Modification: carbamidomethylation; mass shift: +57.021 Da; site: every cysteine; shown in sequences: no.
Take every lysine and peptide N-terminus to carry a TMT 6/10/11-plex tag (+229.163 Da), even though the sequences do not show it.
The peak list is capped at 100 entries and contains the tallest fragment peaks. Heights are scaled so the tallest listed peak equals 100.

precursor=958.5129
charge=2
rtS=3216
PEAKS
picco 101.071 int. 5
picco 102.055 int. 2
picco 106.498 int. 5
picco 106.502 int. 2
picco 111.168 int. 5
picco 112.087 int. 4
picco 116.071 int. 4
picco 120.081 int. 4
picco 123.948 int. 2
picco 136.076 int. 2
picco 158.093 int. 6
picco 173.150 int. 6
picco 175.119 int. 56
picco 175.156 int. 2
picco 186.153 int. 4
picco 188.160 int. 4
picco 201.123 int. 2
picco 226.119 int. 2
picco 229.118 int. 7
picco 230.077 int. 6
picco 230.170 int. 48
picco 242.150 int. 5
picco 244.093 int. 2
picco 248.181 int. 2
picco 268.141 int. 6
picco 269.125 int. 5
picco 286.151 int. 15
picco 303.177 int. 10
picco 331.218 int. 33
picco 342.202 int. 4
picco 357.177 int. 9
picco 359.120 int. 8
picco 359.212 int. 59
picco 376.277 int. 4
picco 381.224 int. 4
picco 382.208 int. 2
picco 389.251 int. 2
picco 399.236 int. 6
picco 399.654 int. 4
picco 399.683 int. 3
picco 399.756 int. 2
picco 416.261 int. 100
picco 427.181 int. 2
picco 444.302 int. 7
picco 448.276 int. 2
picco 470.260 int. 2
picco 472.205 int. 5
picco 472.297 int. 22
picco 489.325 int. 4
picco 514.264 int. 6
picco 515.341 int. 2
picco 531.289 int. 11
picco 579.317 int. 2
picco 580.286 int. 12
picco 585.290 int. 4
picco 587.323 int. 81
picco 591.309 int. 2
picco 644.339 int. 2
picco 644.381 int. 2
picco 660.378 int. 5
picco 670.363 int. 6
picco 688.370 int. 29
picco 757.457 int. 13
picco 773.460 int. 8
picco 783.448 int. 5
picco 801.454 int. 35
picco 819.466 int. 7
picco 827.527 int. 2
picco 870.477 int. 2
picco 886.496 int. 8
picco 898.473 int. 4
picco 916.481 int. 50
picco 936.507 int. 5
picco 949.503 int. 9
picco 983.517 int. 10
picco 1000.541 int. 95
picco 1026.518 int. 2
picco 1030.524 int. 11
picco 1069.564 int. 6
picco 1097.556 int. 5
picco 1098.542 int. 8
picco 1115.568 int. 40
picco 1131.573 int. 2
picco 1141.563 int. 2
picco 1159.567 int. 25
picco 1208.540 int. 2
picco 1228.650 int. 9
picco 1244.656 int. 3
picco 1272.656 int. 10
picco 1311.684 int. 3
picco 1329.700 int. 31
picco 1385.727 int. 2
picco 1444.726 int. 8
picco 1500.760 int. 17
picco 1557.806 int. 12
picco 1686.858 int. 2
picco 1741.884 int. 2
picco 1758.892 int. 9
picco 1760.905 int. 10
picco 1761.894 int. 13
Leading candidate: ELDTLN(+0.98)NEIIDLQR - 99%
PTMs: deamidation on N6; Chemical formula: C79[13C]4H139N20[15N]O30; Theoretical neutral mass: 1915.0101 Da; Precursor error: +0.6 ppm; Cleavages seen: 13 of 13; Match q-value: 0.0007; From protein: Epidermal growth factor receptor pathway substrate 15 (Eps15, A0A8I5YC99); Species: Rattus norvegicus; Neutral mass: 1915.011 Da; Residues the ladder does not order: none
Ion assignments: {"175.119": "y1", "303.177": "y2", "416.261": "y3", "531.289": "y4", "757.457": "y6", "886.496": "y7", "1000.541": "y8", "1115.568": "y9", "1228.650": "y10", "1329.700": "y11", "1444.726": "y12", "1557.806": "y13", "359.212": "b1", "472.297": "b2", "587.323": "b3", "688.370": "b4", "801.454": "b5", "916.481": "b6", "1030.524": "b7", "1159.567": "b8", "1272.656": "b9", "1385.727": "b10", "1500.760": "b11", "158.093": "y1-NH3", "286.151": "y2-NH3", "399.236": "y3-NH3", "514.264": "y4-NH3", "983.517": "y8-NH3", "1097.556": "y9-H2O", "1098.542": "y9-NH3", "1311.684": "y11-H2O", "670.363": "b4-H2O", "783.448": "b5-H2O", "898.473": "b6-H2O", "1141.563": "b8-H2O", "331.218": "a1", "444.302": "a2", "660.378": "a4", "773.460": "a5", "1131.573": "a8", "1244.656": "a9", "949.503": "precursor-H2O^2+", "201.123": "int(LD-CO)", "229.118": "int(LD)", "230.077": "int(N(+0.98)N)", "242.150": "int(LQ)", "244.093": "int(NE)", "342.202": "int(IID)", "357.177": "int(NEI)", "359.120": "int(N(+0.98)NE)", "470.260": "int(NEII)", "472.205": "int(LN(+0.98)NE)", "101.071": "imm(Q)", "102.055": "imm(E)", "112.087": "imm(R-NH3)", "230.170": "whole tag"}

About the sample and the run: Species of origin: Rattus norvegicus. The peptides come from proteins digested with trypsin. These are HCD spectra acquired on Q Exactive.